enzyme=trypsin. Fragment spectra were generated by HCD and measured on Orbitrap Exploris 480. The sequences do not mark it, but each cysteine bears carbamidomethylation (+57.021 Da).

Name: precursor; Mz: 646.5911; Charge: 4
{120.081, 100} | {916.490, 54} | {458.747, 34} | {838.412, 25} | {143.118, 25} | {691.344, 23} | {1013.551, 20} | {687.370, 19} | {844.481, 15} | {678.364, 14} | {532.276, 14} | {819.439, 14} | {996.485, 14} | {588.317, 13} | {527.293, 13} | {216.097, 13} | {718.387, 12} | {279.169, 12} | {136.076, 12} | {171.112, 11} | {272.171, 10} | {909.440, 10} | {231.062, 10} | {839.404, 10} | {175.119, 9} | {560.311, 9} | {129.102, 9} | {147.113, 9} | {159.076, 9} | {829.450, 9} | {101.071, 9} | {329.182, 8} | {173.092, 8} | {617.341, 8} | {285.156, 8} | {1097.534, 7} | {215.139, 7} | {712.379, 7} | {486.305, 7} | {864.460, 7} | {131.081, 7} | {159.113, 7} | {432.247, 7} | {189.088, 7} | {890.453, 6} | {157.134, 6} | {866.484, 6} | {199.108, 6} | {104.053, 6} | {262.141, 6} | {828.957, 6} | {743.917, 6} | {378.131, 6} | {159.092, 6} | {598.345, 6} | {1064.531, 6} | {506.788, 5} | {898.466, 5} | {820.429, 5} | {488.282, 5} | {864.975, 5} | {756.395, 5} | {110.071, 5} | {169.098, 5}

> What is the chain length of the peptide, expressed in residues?
Number of residues: 24.

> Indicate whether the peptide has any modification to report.
No, nothing to report.

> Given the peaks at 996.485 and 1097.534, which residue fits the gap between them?
Gap: 101.049 | Match: threonine (T) | Residue mass: 101.048

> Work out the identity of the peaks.
y1 = 147.11 | y2 = 262.14 | y4 = 432.25 | y5 = 560.31 | y6 = 691.34 | y7 = 838.41 | y8 = 909.44 | y9 = 996.49 | y10 = 1097.53 | b2 = 173.09 | b8 = 844.48 | b10++ = 506.79 | b11++ = 588.32 | b13++ = 687.37 | b14++ = 743.92 | y1-H2O = 129.10 | b13-H2O++ = 678.36 | b16-H2O++ = 828.96 | b16-NH3++ = 829.45 | b17-H2O++ = 864.46 | int(SA-CO) = 131.08 | int(AV-CO) = 143.12 | int(SA) = 159.08 | int(PA) = 169.10 | int(AV) = 171.11 | int(TS) = 189.09 | int(PT) = 199.11 | int(TI) = 215.14 | imm(Q) = 101.07 | imm(M) = 104.05 | imm(H) = 110.07 | imm(F) = 120.08 | imm(Y) = 136.08

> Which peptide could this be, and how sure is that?
TAIARPPHPAYPTITSAFMQAVDK
Reliability: very high, 99%
Likely also present: DDFPTTMTLPR, 2+, precursor 647.31. Ions: y1 = 175.12 | b2 = 231.06 | y2 = 272.17 | b3 = 378.13 | y4 = 486.31 | y5 = 617.34 | y6 = 718.39 | y7 = 819.44 | y8 = 916.49